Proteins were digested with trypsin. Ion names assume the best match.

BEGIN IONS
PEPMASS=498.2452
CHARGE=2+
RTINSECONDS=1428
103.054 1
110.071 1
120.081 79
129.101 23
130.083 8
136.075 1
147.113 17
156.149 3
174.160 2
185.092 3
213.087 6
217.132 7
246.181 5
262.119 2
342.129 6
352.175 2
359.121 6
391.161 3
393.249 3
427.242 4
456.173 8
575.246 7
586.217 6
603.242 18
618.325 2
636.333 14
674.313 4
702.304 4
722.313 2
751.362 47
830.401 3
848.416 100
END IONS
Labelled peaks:
mz,ion
848.416,y7
120.081,F immonium
751.362,y6
129.101,y1-H2O
603.242,b5
147.113,y1
636.333,y5
456.173,internal-PDEN
217.132,a2
575.246,a5
359.121,internal-DEN
213.087,internal-PD
586.217,b5-NH3
342.129,internal-PDE
246.181,y2
702.304,internal-PDENFV
185.092,internal-PD-CO
393.249,y3
830.401,y7-H2O
391.161,internal-ENF
618.325,y5-H2O
262.119,internal-NF
Peptide: FPDENFVK, 99%
Elemental formula: C47H66N10O14
Matched intensity: 93%
Bonds covered: 6 of 7
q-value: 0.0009
Order not shown by the fragments: E4-N5